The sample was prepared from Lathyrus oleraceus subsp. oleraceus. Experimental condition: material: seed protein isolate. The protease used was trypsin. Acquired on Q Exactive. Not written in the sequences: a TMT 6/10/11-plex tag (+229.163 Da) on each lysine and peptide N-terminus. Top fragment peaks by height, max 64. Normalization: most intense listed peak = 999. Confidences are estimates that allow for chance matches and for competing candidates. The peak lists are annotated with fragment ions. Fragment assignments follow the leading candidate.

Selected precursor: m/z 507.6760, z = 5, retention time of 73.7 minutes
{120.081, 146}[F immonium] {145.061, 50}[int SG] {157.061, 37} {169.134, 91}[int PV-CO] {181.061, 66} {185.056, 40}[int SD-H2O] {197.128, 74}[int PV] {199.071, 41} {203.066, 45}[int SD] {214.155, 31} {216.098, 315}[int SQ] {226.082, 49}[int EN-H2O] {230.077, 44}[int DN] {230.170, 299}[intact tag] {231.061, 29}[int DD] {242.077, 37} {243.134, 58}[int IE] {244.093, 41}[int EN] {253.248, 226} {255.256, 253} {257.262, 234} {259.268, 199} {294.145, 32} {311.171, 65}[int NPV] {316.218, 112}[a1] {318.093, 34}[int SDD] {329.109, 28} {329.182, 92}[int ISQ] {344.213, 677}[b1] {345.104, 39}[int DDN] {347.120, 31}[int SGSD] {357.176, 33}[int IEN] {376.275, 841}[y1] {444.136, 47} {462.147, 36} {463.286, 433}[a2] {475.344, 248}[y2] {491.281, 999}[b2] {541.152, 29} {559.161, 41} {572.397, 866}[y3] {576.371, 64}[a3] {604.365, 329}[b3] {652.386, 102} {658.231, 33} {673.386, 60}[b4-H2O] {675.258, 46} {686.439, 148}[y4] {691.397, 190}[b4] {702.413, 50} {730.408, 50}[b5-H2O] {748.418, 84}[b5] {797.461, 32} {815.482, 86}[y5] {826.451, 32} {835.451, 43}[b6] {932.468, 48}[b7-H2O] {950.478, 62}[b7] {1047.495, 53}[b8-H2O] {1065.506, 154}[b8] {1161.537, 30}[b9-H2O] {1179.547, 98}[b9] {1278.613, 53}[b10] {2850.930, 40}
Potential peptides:
  NFLSGSDDNVISQIENPVK, probability 0.99
Backbone bonds with an ion: 15 of 18
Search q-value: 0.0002
Neutral mass: 2533.344 Da
Order taken from the database: I11-I14